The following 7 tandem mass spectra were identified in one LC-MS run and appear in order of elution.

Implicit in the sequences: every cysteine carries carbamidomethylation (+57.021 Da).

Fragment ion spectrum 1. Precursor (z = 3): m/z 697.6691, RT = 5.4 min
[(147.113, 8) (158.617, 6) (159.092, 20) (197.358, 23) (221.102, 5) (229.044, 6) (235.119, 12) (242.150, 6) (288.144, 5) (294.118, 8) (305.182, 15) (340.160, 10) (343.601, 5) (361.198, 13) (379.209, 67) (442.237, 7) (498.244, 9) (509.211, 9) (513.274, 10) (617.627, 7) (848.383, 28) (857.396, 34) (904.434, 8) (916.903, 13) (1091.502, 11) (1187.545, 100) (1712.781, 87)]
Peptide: LQHPAGNWPSSEHHAHTGK
Probability correct: 0.90
Matched intensity: 76%; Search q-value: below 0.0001; Taxon: Sordaria macrospora
Annotation:
mz,ion
147.113,y1
305.182,y3
442.237,y4
513.274,y5
1187.545,y11
1712.781,y16
242.150,b2
379.209,b3
904.434,b8
848.383,y16-NH3++
916.903,y17-NH3++
361.198,b3-H2O
235.119,internal HP
340.160,internal PAGN
159.092,imm(W)

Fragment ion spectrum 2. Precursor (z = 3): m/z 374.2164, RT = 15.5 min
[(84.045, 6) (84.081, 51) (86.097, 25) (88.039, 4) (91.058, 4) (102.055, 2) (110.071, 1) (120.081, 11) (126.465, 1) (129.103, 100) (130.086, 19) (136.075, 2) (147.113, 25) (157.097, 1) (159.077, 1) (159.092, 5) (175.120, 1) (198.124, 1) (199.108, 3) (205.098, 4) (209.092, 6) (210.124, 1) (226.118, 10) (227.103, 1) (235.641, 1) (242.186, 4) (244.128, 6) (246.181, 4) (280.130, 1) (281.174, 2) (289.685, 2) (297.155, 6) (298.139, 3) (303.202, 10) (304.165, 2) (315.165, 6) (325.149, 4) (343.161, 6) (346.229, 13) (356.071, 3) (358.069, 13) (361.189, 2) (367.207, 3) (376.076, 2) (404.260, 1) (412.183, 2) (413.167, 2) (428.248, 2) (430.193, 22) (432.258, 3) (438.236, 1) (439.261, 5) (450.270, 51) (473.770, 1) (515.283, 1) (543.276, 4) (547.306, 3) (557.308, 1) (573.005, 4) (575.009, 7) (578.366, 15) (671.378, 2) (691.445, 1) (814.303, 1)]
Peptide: DKADLKFGVK
Probability correct: 0.99
Matched intensity: 82%; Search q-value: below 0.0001; Taxon: Sordaria macrospora
Annotation:
mz,ion
147.113,y1
246.181,y2
303.202,y3
450.270,y4
578.366,y5
289.685,y5++
691.445,y6
346.229,y6++
439.261,y8++
244.128,b2
315.165,b3
430.193,b4
543.276,b5
671.378,b6
438.236,b8++
129.103,y1-H2O
130.086,y1-NH3
432.258,y4-H2O
281.174,y5-NH3++
226.118,b2-H2O
227.103,b2-NH3
297.155,b3-H2O
298.139,b3-NH3
412.183,b4-H2O
413.167,b4-NH3
88.039,a1
515.283,a5
157.097,internal GV
205.098,internal FG
242.186,internal LK
304.165,internal FGV
428.248,internal KADL
84.081,imm(K-NH3)
86.097,imm(L/I)
120.081,imm(F)

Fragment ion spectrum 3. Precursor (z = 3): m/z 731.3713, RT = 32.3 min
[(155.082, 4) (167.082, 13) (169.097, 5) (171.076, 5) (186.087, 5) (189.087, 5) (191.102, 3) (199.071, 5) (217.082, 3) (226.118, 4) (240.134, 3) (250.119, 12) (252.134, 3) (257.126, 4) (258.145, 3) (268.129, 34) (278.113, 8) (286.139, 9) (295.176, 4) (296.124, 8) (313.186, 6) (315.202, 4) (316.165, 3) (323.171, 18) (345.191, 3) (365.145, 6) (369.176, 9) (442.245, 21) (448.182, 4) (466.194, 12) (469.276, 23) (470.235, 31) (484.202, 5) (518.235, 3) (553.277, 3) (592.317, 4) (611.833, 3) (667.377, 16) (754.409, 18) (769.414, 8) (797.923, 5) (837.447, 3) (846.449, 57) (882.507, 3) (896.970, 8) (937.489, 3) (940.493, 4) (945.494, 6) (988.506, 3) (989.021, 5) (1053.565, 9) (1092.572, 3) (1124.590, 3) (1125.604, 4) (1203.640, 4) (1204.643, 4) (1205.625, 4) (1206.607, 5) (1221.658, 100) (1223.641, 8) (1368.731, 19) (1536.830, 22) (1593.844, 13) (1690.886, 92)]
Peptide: ESPSTPGPAFPAGNKSPTPGPAK
Probability correct: 0.99
Matched intensity: 57%; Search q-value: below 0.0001; Taxon: Sordaria macrospora
Annotation:
mz,ion
315.202,y3
469.276,y5
667.377,y7
754.409,y8
882.507,y9
1053.565,y11
1124.590,y12
1221.658,y13
1368.731,y14
1536.830,y16
1593.844,y17
1690.886,y18
988.506,y21++
217.082,b2
1203.640,y13-H2O
1204.643,y13-NH3
837.447,y18-NH3++
199.071,b2-H2O
296.124,b3-H2O
484.202,b5-H2O
189.087,a2
286.139,a3
155.082,internal PG
169.097,internal PA
226.118,internal GPA
252.134,internal PGP
295.176,internal KSP-H2O
313.186,internal KSP
316.165,internal PAF
323.171,internal PGPA

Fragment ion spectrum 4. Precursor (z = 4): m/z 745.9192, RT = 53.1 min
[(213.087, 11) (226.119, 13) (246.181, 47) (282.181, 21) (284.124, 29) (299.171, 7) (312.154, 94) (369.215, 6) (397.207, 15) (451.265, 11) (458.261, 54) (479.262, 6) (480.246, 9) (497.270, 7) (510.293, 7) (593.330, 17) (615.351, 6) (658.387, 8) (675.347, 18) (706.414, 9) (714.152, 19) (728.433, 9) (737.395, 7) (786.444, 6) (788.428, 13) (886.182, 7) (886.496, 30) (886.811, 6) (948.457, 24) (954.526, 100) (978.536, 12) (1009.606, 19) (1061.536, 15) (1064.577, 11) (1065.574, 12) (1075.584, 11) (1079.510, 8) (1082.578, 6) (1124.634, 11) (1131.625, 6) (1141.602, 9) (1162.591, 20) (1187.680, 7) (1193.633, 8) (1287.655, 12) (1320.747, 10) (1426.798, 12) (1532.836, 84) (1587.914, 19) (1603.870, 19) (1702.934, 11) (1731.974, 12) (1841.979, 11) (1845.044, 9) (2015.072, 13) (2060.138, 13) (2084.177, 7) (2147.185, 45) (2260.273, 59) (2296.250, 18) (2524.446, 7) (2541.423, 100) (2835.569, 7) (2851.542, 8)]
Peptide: GAPVDPAIISSQLKAPPQKQPAQTVPDVK
Probability correct: 0.99
Matched intensity: 70%; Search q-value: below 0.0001; Taxon: Sordaria macrospora
Annotation:
mz,ion
246.181,y2
458.261,y4
658.387,y6
786.444,y7
954.526,y9
1082.578,y10
479.262,y13+++
1532.836,y14
1603.870,y15
1731.974,y16
1845.044,y17
2060.138,y19
2147.185,y20
2260.273,y21
2541.423,y24
1426.798,y27++
226.119,b3
1064.577,y10-H2O
1065.574,y10-NH3
1193.633,y11-NH3
1320.747,y12-H2O
978.536,y18-NH3++
2524.446,y24-NH3
2835.569,y27-NH3
213.087,internal DP
282.181,internal PAI
284.124,internal DPA
312.154,internal PVD
397.207,internal DPAI
451.265,internal PPQK
480.246,internal PVDPA
497.270,internal PAQTV
593.330,internal PVDPAI
Probably mixed in: ISQTLCLGNLTDR, 2+, precursor 745.88. Ions: y7 788.428, y8 948.457, y9 1061.536, y10 1162.591

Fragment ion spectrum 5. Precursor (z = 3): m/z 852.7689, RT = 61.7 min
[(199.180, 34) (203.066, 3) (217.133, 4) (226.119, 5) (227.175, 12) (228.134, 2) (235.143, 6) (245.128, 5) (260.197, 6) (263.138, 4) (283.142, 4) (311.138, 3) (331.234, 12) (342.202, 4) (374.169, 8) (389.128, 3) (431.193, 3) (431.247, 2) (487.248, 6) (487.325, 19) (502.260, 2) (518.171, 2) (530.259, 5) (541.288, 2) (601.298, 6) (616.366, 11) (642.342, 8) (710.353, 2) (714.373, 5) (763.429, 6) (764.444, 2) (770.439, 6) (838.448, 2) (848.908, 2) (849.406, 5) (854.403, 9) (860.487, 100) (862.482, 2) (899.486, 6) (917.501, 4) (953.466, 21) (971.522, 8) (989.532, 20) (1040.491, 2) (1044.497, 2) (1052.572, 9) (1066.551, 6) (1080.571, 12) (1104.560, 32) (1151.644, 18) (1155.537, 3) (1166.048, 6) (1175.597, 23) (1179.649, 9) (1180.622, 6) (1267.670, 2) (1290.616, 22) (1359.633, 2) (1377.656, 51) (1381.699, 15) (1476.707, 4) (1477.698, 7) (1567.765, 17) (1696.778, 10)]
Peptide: LLDKGDKFYVSDADEPFEGVALK
Probability correct: 0.99
Matched intensity: 85%; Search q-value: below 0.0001; Taxon: Sordaria macrospora
Annotation:
mz,ion
260.197,y2
331.234,y3
487.325,y5
616.366,y6
763.429,y7
860.487,y8
989.532,y9
1104.560,y10
1175.597,y11
1290.616,y12
1377.656,y13
1476.707,y14
227.175,b2
342.202,b3
642.342,b6
770.439,b7
917.501,b8
1080.571,b9
1179.649,b10
1381.699,b12
1567.765,b14
1696.778,b15
848.908,b15++
971.522,y9-H2O
1359.633,y13-H2O
899.486,b8-H2O
199.180,a2
1052.572,a9
1151.644,a10
203.066,internal SD
217.133,internal PF-CO
228.134,internal GVA
235.143,internal YV-CO
245.128,internal PF
263.138,internal YV
283.142,internal FY-CO
311.138,internal FY
374.169,internal EPF
389.128,internal SDAD
431.193,internal PFEG
530.259,internal PFEGV
601.298,internal PFEGVA
1477.698,y14 isotope

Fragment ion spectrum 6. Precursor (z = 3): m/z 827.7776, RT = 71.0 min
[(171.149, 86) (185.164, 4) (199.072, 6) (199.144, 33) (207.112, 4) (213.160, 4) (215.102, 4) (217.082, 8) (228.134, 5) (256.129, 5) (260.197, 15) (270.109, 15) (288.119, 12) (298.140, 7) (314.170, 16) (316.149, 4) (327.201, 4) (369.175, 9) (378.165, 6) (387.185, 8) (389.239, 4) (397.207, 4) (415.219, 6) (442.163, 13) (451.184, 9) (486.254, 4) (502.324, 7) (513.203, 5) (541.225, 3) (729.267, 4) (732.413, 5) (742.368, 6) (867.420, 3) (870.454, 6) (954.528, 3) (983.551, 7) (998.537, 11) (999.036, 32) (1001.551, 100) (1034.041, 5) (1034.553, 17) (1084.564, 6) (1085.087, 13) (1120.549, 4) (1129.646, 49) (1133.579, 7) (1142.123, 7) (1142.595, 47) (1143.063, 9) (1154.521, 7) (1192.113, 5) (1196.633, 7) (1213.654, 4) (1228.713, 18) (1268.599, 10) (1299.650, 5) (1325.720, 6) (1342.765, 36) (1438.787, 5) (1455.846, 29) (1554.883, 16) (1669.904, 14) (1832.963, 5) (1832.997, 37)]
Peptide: VVDTAYYDVLNVKPTATELEIK
Probability correct: 0.99
Matched intensity: 71%; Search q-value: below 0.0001; Taxon: Sordaria macrospora
Annotation:
mz,ion
260.197,y2
389.239,y3
502.324,y4
732.413,y6
1001.551,y9
1129.646,y10
1228.713,y11
1342.765,y12
1455.846,y13
1832.997,y16
998.537,y17++
1034.041,y18++
1084.564,y19++
199.144,b2
314.170,b3
415.219,b4
486.254,b5
983.551,y9-H2O
1325.720,y12-NH3
1133.579,y20-NH3++
397.207,b4-H2O
1832.963,b17-H2O
171.149,a2
185.164,internal VL-CO
199.072,internal DT-H2O
213.160,internal VL
215.102,internal VD
217.082,internal DT
228.134,internal LN
270.109,internal DTA-H2O
288.119,internal DTA
298.140,internal VDT-H2O
316.149,internal VDT
327.201,internal VLN
378.165,internal YDV
387.185,internal VDTA
442.163,internal YYD
451.184,internal DTAY
541.225,internal YYDV

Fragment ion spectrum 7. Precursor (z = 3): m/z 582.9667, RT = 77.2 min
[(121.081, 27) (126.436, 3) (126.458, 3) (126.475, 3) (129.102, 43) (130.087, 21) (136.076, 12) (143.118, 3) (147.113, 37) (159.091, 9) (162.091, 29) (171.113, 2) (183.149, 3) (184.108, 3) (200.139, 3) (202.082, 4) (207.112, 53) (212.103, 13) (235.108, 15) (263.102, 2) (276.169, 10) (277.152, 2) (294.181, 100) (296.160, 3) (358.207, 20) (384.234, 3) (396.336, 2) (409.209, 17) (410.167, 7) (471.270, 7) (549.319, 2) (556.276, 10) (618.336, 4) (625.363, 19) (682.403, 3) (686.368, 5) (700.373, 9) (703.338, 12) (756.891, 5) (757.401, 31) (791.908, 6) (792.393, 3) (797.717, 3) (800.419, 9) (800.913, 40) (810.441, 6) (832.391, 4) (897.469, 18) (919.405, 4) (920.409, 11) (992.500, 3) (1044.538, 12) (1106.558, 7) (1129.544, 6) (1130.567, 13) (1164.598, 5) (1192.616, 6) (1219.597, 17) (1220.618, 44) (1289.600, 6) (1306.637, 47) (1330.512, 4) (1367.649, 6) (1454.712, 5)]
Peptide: FSNLRPLSEFFDFK
Probability correct: 0.99
Matched intensity: 46%; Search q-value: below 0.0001; Taxon: Sordaria macrospora
Annotation:
mz,ion
147.113,y1
294.181,y2
409.209,y3
556.276,y4
703.338,y5
832.391,y6
919.405,y7
1129.544,y9
756.891,y12++
800.419,y13++
235.108,b2
618.336,b5
1044.538,b9
129.102,y1-H2O
130.087,y1-NH3
276.169,y2-H2O
277.152,y2-NH3
791.908,y13-NH3++
792.393,b13-NH3++
207.112,a2
384.234,internal NLR
471.270,internal SNLR

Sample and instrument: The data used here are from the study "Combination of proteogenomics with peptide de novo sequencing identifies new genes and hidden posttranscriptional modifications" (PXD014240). Sample source (organism): Sordaria macrospora. Sample conditions: strain: R19027 (wild type); genotype: wild type; genome: PRJNA391581; material: mycelium; time: 7 days; medium: BMM liquid medium; method: trypsin digestion, pH 8. The protease used was trypsin.